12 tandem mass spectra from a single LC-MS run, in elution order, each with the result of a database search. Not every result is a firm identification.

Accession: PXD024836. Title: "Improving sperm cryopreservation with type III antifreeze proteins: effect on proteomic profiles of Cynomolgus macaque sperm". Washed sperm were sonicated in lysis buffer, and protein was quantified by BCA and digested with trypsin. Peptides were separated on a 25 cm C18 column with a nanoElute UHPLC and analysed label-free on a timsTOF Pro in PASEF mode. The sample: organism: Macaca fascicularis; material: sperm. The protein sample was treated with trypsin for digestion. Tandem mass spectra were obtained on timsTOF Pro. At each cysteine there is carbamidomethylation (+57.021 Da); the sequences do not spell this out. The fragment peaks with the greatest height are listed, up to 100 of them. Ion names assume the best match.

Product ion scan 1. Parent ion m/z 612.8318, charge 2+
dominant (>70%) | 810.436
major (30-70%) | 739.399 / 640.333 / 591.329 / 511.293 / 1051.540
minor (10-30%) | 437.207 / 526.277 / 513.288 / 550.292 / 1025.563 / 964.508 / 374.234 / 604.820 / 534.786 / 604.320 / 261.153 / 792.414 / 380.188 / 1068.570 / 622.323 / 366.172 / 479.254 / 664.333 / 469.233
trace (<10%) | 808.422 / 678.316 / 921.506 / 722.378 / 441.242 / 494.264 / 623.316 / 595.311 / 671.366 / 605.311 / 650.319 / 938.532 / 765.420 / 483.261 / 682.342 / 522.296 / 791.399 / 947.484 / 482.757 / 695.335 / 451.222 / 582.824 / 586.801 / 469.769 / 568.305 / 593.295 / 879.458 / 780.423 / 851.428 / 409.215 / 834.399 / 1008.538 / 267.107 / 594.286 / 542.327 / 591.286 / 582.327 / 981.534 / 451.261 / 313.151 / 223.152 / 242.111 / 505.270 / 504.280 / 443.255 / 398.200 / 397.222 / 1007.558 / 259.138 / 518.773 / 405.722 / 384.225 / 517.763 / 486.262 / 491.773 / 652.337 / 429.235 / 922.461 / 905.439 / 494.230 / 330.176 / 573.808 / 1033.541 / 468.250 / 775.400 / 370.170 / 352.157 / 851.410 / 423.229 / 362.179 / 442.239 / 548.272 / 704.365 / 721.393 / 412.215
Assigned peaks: 810.436 (y7), 739.399 (y6), 640.333 (y5), 511.293 (y4), 437.207 (internal AVEH), 513.288 (y9^2), 1025.563 (y9), 964.508 (b9), 374.234 (y3), 604.820 (parent-NH3^2+i), 604.320 (parent-NH3^2), 261.153 (y2), 380.188 (internal EHI), 622.323 (y5-H2O), 366.172 (internal VEH), 479.254 (internal VEHI), 469.233 (b5-NH3), 921.506 (y8-NH3), 722.378 (y6-NH3), 494.264 (y4-NH3), 938.532 (y8), 483.261 (b9^2+i), 947.484 (b9-NH3), 482.757 (b9^2), 469.769 (y8^2), 568.305 (b6-NH3), 851.428 (b8), 834.399 (b8-NH3), 1008.538 (y9-NH3), 267.107 (internal EH), 504.280 (y9-H2O^2), 398.200 (b4-NH3), 1007.558 (y9-H2O), 259.138 (a3), 405.722 (y7^2), 486.262 (b5), 494.230 (internal EHIN), 468.250 (b5-H2O), 362.179 (internal EHI-H2O), 721.393 (y6-H2O)
Proposed sequence: [Carbamyl]-GVSKAVEHINK (confidence 0.85)
Mods: carbamylation on the N-terminus; Precursor neutral mass: 1223.649 Da

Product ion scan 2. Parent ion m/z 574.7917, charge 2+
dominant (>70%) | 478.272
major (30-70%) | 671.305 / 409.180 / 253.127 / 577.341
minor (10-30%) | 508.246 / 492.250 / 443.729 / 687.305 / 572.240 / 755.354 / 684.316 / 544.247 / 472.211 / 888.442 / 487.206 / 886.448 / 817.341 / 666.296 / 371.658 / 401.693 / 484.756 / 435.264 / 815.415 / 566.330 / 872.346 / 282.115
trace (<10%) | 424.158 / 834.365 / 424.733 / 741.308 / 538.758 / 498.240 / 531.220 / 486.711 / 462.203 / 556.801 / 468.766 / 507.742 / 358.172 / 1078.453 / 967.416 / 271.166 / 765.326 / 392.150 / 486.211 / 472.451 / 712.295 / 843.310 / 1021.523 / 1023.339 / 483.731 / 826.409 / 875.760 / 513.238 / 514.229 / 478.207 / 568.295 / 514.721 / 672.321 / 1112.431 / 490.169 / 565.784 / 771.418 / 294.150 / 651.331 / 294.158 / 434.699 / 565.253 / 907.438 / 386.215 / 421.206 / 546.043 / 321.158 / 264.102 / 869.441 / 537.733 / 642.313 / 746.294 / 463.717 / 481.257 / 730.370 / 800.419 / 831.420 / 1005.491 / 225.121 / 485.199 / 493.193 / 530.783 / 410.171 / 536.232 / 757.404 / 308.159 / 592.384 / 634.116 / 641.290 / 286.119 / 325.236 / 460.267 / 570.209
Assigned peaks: 478.272 (y4), 671.305 (b6), 409.180 (internal VDGH), 253.127 (y2), 577.341 (y5), 443.729 (y8^2), 572.240 (b5), 544.247 (a5), 886.448 (y8), 565.784 (parent-H2O^2), 771.418 (y7), 386.215 (y7^2)
Proposed sequence: YVDGHVPKPH (confidence 0.98)
Mods: none; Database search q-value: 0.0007; Precursor neutral mass: 1147.569 Da

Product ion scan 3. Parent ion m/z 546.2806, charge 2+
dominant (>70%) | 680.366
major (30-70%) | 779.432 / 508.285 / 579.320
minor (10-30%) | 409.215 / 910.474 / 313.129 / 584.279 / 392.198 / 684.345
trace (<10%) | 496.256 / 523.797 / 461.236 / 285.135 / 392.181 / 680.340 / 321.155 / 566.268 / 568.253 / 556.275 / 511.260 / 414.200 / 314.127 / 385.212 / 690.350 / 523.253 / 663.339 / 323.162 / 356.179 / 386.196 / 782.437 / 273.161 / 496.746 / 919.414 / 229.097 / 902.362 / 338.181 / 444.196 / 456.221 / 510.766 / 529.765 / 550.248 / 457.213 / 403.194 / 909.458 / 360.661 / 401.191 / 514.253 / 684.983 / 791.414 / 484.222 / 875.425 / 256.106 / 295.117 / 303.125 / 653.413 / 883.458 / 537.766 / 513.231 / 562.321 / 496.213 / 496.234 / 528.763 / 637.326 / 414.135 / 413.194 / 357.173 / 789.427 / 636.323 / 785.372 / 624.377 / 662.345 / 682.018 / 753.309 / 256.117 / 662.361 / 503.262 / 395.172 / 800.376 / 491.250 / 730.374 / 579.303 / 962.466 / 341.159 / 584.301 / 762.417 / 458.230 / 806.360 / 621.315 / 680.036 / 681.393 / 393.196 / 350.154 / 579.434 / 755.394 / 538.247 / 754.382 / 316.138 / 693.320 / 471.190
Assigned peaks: nothing assigned
Proposed sequence: no peptide assigned
Precursor neutral mass: 1090.547 Da

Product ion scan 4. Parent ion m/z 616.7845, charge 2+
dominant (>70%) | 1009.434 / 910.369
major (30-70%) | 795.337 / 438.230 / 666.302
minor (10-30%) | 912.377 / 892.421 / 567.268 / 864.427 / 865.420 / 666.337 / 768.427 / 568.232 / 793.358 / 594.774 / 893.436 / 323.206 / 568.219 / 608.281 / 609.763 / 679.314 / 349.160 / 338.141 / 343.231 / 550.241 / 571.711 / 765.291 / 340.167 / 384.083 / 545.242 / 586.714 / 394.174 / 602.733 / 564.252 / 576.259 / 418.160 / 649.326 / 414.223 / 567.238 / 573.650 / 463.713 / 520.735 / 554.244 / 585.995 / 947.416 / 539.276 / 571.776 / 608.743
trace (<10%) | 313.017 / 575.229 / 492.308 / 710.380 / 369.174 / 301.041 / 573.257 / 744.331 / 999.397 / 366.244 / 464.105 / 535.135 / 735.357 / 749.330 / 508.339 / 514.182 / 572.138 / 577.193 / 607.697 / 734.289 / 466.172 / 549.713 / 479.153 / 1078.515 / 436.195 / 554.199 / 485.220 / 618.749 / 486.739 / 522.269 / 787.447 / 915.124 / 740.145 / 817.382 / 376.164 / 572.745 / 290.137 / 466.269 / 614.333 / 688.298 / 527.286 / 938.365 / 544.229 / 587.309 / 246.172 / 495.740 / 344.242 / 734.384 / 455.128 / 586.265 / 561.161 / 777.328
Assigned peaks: nothing assigned
Proposed sequence: no confident match
Precursor neutral mass: 1231.554 Da

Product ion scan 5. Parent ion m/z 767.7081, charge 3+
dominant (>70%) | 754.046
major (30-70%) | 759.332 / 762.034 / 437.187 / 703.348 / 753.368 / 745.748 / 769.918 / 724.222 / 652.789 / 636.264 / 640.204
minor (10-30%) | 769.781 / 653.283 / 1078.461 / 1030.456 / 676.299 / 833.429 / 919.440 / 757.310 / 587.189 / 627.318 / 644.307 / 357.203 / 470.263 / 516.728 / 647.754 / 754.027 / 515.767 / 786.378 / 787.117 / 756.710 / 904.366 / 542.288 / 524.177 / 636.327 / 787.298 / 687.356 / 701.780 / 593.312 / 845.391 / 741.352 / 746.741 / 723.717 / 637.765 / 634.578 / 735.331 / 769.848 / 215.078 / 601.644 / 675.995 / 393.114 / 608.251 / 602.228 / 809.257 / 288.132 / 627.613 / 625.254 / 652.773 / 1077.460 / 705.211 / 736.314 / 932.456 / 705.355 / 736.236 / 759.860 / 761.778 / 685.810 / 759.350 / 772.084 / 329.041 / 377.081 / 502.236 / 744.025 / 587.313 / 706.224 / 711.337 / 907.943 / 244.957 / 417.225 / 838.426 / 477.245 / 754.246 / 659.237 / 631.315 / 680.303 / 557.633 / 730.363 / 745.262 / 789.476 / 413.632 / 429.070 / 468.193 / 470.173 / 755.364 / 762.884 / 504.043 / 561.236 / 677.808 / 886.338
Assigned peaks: nothing assigned
Proposed sequence: unidentified
Precursor neutral mass: 2300.102 Da

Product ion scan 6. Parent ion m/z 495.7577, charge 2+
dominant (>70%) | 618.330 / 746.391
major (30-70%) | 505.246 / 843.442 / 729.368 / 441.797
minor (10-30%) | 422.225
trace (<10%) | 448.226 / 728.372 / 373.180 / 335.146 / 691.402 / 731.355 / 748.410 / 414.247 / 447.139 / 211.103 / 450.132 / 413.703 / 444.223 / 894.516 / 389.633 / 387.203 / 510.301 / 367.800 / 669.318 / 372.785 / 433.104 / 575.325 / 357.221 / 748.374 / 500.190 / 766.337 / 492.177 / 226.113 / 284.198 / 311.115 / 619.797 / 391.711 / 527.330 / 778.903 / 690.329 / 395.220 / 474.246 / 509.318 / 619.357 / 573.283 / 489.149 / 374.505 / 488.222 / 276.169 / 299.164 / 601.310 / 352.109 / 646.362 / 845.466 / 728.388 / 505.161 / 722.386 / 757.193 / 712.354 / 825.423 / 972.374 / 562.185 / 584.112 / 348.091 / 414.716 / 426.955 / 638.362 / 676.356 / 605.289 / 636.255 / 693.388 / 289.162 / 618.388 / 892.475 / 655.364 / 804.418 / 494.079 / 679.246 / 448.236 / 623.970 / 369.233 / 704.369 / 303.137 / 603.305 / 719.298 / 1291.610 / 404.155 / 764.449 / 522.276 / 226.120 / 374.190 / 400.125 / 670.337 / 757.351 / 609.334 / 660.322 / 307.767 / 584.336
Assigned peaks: 618.330 (y5), 746.391 (y6), 505.246 (y4), 843.442 (y7), 729.368 (y6-NH3), 422.225 (y7^2), 373.180 (b3), 335.146 (y2), 413.703 (y7-NH3^2), 444.223 (internal LGLC), 488.222 (y4-NH3), 601.310 (y5-NH3), 638.362 (b6-H2O), 448.236 (y3)
Proposed sequence: FPQLGLCR (confidence 0.99)
Mods: only the fixed ones; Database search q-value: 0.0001; Precursor neutral mass: 989.501 Da

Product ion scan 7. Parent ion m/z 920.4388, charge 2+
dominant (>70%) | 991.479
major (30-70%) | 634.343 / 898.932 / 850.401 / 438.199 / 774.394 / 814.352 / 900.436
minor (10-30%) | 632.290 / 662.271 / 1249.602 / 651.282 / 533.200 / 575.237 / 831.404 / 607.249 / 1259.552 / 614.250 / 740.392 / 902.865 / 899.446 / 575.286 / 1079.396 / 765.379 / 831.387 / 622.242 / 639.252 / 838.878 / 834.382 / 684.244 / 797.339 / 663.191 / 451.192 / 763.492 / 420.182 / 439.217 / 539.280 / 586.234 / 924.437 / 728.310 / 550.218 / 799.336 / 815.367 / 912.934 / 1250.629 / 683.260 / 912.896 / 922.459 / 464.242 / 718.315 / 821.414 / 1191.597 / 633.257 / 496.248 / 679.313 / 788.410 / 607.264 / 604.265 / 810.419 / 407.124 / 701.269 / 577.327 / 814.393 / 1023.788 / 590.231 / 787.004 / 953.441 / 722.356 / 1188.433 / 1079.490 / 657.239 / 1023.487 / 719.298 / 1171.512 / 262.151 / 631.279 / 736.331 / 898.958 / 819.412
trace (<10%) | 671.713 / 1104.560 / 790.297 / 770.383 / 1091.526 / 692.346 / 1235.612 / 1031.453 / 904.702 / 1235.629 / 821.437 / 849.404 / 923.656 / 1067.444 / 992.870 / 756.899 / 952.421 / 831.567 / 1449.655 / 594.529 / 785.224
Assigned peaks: 991.479 (y9), 634.343 (y6), 774.394 (y14^2), 632.290 (b11^2), 575.237 (b4-NH3), 831.404 (b7-H2O), 765.379 (y14-H2O^2), 464.242 (y4), 718.315 (b6-H2O), 821.414 (a7), 1191.597 (y11), 496.248 (y9^2), 577.327 (y5), 719.298 (b6-NH3), 262.151 (y2), 631.279 (b5-H2O), 736.331 (b6), 1104.560 (y10), 849.404 (b7)
Proposed sequence: EYQK[Carbamyl]GSIPMEGLTTSR (confidence 0.90)
Mods: carbamylation on K4; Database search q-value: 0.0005; Precursor neutral mass: 1838.863 Da

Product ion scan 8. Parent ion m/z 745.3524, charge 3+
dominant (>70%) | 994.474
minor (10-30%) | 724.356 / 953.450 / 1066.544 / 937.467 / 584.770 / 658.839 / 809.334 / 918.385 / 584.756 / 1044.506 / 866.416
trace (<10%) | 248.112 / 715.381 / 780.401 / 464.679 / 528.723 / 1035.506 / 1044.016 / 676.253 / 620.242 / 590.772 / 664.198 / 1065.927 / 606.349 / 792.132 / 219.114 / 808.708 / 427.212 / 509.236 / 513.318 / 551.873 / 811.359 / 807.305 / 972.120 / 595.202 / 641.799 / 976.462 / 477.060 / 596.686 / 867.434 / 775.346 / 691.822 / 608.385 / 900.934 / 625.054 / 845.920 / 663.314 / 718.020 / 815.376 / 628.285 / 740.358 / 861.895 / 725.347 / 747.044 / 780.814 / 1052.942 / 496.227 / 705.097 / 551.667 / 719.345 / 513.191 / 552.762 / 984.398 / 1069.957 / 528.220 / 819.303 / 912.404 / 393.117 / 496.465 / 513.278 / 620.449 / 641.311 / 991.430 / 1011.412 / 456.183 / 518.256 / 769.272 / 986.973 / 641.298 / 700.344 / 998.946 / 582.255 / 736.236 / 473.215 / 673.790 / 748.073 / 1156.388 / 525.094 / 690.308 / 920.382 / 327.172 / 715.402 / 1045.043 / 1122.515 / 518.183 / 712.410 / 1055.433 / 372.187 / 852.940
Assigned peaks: 994.474 (y18^2), 953.450 (y9), 1066.544 (y10), 658.839 (y12^2), 918.385 (b8), 584.756 (b10^2), 866.416 (y8), 715.381 (y13^2), 1035.506 (y19-NH3^2), 1044.016 (y19^2), 676.253 (b6), 219.114 (a2), 663.314 (y18^3), 528.220 (b9^2), 641.311 (b11^2), 991.430 (b9-CH4SO), 1055.433 (b9)
Proposed sequence: M[Oxidation]VN[Deamidated]GQEELHIISMETTSIGK (confidence 0.70); alternatively M[Oxidation]VNGQ[Deamidated]EELHIISMETTSIGK (confidence 0.15)
Precursor neutral mass: 2233.035 Da

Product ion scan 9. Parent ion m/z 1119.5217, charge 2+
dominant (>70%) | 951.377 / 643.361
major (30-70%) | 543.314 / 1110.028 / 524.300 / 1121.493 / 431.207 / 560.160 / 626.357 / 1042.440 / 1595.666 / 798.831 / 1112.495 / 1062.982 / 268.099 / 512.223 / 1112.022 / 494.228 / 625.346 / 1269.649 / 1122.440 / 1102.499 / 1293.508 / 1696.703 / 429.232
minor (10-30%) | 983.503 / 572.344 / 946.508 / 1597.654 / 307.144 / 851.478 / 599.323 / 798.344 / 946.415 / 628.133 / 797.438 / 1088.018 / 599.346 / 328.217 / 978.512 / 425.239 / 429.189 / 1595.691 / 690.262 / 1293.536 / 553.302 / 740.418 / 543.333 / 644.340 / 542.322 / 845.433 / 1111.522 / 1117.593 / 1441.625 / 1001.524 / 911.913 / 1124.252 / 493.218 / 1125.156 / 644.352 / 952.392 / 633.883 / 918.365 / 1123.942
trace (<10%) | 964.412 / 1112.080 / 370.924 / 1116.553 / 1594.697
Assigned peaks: 951.377 (y7), 643.361 (b6), 1110.028 (parent-H2O^2), 524.300 (b5-H2O), 1121.493 (y9), 625.346 (b6-H2O), 429.232 (internal TIVD), 983.503 (b10-H2O), 946.415 (y17-H2O^2), 797.438 (b8), 328.217 (b3), 1595.691 (y14+i), 1293.536 (y11), 740.418 (b7), 542.322 (b5), 1001.524 (b10), 493.218 (y3), 1116.553 (b11), 1594.697 (y14)
Proposed sequence: LTIVDTPGFGDAVNNTECWK picked at isotope +1 (confidence 0.80)
Precursor neutral mass: 2237.029 Da (M+1 peak)

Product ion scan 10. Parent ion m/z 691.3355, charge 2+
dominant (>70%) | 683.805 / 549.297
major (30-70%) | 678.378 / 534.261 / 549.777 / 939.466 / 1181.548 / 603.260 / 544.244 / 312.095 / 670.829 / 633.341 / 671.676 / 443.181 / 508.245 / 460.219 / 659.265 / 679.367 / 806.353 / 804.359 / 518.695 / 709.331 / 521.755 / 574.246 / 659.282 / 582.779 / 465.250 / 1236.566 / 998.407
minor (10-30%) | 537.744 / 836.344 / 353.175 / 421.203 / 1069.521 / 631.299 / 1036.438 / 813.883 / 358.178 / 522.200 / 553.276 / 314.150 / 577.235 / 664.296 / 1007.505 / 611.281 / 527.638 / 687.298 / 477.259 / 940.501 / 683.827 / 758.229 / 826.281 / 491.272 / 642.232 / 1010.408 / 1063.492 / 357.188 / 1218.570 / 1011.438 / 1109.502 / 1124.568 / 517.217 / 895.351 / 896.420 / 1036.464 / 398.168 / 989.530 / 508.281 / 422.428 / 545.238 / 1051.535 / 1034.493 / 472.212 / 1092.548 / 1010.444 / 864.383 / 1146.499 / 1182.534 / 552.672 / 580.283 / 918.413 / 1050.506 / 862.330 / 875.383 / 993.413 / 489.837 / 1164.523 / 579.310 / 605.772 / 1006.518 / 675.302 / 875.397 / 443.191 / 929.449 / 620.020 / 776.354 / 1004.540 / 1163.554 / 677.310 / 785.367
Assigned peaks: 678.378 (y6), 1181.548 (y10), 582.779 (y10-NH3^2), 314.150 (b3-H2O), 1218.570 (b11-NH3), 508.281 (y4), 1050.506 (y9), 1164.523 (y10-NH3), 579.310 (y5), 443.191 (b4), 1163.554 (y10-H2O), 785.367 (b7-H2O)
Proposed sequence: TVME[Dehydrated]NFVAFVDK (confidence 0.35)
Precursor neutral mass: 1380.656 Da

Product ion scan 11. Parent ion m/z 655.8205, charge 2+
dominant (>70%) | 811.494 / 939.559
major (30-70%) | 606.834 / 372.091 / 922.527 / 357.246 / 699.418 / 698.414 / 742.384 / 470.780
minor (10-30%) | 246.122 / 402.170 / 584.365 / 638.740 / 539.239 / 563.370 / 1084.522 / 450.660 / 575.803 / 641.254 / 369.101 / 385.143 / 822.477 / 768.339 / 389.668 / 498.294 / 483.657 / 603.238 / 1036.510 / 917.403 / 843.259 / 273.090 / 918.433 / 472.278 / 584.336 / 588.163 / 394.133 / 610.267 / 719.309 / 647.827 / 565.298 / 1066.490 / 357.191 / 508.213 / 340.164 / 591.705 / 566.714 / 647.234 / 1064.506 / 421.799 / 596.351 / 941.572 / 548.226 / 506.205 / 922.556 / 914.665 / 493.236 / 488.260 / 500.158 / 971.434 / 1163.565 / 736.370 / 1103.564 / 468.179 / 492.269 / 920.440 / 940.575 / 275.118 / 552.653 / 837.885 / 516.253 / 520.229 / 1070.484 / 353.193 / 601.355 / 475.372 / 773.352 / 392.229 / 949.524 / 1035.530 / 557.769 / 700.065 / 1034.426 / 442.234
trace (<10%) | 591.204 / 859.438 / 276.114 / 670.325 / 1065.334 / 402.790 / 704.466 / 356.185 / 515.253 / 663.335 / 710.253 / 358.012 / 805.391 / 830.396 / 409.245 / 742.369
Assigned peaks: 811.494 (y7), 939.559 (y8), 606.834 (parent-H3PO4^2), 372.091 (b3), 922.527 (y8-NH3), 357.246 (y3), 698.414 (y6), 742.384 (b7-H3PO4), 402.170 (b4-H3PO4), 584.365 (y5), 500.158 (b4), 1034.426 (b9-NH3), 515.253 (b5-H3PO4), 710.253 (b6-NH3)
Proposed sequence: S[Phospho]GFQINLNPLK (confidence 0.99)
Mods: phosphorylation on S1; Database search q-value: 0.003; Precursor neutral mass: 1309.626 Da

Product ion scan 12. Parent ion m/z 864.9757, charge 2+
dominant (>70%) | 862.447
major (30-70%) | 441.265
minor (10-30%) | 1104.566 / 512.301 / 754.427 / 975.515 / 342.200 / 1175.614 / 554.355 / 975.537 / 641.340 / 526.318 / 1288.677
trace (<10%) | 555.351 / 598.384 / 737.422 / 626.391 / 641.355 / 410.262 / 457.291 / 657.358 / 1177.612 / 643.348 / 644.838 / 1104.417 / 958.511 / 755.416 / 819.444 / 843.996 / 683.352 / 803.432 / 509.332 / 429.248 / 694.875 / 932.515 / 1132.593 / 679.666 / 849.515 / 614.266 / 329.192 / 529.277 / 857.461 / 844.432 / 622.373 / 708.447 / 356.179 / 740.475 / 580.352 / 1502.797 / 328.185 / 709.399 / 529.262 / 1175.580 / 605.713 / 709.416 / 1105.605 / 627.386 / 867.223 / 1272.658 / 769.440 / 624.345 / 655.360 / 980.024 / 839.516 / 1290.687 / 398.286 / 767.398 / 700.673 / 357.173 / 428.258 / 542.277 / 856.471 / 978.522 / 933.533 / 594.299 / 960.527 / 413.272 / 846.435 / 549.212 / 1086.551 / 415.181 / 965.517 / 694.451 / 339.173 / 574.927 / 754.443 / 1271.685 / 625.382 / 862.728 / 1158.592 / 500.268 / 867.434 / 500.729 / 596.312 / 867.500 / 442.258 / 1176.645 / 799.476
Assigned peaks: 862.447 (y7), 441.265 (b4), 1104.566 (y9), 754.427 (b7), 342.200 (b3), 1175.614 (y10), 554.355 (b5), 975.537 (y8), 1288.677 (y11), 644.838 (y11^2), 958.511 (y8-NH3), 849.515 (b8-H2O), 1502.797 (y13), 328.185 (internal LDV), 839.516 (a8), 856.471 (parent-NH3^2), 594.299 (y5), 413.272 (a4), 1086.551 (y9-H2O), 1271.685 (y11-NH3), 625.382 (b6), 1158.592 (y10-NH3), 867.500 (b8)
Proposed sequence: ILDVLAEIPK[Carbamyl]NAAYR (confidence 0.90)
Mods: carbamylation on K10; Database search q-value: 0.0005; Precursor neutral mass: 1727.937 Da